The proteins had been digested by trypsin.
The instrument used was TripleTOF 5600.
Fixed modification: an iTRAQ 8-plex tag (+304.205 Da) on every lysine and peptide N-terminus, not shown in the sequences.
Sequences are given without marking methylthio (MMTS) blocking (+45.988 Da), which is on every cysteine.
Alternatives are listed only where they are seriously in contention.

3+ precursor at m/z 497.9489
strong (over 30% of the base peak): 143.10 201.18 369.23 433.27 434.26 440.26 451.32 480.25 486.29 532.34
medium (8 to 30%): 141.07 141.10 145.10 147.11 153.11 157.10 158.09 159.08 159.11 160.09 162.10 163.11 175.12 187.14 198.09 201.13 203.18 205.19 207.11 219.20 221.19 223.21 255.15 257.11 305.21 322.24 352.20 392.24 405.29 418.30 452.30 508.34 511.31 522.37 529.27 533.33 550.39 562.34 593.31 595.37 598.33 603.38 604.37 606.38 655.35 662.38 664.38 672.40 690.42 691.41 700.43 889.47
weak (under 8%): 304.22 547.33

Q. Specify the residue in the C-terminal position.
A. Arginine, i.e. R.

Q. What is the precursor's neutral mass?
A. By the relation M = (m/z − 1.00728) × 3, M is 1490.825 Da.

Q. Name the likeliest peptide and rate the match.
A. QVASFGSAAPPR
Estimated probability: 90%

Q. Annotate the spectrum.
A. 175.12 (y1), 255.15 (y2-NH3), 305.21 (cleaved tag), 352.20 (y3-NH3), 369.23 (y3), 405.29 (a1), 433.27 (b1), 440.26 (y4), 511.31 (y5), 532.34 (b2), 598.33 (y6), 603.38 (b3), 655.35 (y7), 672.40 (b4-H2O), 690.42 (b4), 889.47 (y9)

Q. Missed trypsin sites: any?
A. None.